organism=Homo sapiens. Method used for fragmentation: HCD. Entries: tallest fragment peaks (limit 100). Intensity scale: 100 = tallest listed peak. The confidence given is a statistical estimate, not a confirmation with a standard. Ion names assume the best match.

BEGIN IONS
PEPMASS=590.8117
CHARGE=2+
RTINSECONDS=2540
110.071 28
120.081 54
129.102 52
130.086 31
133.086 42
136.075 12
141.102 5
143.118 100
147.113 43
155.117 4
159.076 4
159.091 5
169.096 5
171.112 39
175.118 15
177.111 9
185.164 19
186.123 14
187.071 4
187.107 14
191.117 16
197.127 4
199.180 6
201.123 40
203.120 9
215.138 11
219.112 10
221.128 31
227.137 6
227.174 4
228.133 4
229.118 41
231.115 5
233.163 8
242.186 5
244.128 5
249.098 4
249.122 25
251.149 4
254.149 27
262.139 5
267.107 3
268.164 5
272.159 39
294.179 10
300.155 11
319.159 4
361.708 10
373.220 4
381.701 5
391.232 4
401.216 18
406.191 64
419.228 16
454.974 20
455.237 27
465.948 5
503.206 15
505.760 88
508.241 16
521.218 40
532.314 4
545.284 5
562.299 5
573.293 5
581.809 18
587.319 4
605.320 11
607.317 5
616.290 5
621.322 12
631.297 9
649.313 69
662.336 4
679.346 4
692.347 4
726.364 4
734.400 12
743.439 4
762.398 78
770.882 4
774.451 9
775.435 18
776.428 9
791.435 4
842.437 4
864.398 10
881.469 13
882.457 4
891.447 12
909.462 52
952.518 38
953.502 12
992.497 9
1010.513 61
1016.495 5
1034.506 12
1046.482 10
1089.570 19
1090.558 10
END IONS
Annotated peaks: 147.113 -> y1, 262.139 -> y2, 319.159 -> y3, 406.191 -> y4, 521.218 -> y5, 649.313 -> y6, 762.398 -> y7, 381.701 -> y7²⁺, 909.462 -> y8, 455.237 -> y8²⁺, 1010.513 -> y9, 505.760 -> y9²⁺, 562.299 -> y10²⁺, 171.112 -> b2, 272.159 -> b3, 419.228 -> b4, 532.314 -> b5, 775.435 -> b7, 1034.506 -> b10, 129.102 -> y1-H2O, 130.086 -> y1-NH3, 244.128 -> y2-H2O, 503.206 -> y5-H2O, 631.297 -> y6-H2O, 891.447 -> y8-H2O, 992.497 -> y9-H2O, 254.149 -> b3-H2O, 401.216 -> b4-H2O, 1016.495 -> b10-H2O, 143.118 -> a2, 391.232 -> a4, 581.809 -> precursor-H2O²⁺, 197.127 -> int IT-H2O, 215.138 -> int IT, 221.128 -> int TF-CO, 242.186 -> int IK, 249.122 -> int TF, 120.081 -> F immonium
Leading candidate: GITFIKDSGDK
Posterior probability: 0.99
Also possible: nothing close
Elemental formula: C52H85N13O18; Precursor mass error: -4.0 ppm; Share of listed intensity explained: 63%; Bonds covered: 10 of 10; From protein: KICSTOR complex protein kaptin (KPTN, Q9Y664); Organism: Homo sapiens; Measured neutral mass: 1179.609 Da